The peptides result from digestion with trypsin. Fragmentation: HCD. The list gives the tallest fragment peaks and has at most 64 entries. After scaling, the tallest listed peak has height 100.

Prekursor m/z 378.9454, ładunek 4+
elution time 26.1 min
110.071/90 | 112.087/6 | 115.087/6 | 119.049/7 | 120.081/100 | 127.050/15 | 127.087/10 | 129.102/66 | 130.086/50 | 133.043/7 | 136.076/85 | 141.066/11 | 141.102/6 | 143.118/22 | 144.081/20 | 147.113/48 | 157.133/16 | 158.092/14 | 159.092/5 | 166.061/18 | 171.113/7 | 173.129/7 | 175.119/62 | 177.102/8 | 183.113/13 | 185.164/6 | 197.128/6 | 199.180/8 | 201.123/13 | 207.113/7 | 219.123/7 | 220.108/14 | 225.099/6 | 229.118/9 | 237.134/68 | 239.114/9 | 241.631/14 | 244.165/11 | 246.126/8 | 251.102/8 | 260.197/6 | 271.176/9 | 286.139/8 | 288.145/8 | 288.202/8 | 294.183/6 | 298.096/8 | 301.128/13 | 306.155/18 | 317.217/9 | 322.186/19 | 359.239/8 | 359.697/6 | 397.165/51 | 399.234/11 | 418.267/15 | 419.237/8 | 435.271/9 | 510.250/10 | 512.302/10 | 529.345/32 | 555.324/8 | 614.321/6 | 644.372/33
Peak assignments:
110.071,immonium H
129.102,y1-H2O
130.086,y1-NH3
133.043,immonium C(cam)
136.076,immonium Y
147.113,y1
201.123,y4-NH3 2+
219.123,b2-H2O
237.134,b2
260.197,y2
286.139,internal-LGD
317.217,y3
359.697,y6 2+
397.165,b3
418.267,y4
510.250,b4
555.324,y5
Interpretation: VHC(+57.02)LLGDYHTGLK
Confidence: near certain
Mods: carbamidomethylation on C3
Elemental formula: C67H105N19O19S
Precursor error: -2.0 ppm
Neutral mass: 1511.752 Da
Order not fixed by the main ion series: V1-H2, L5-D7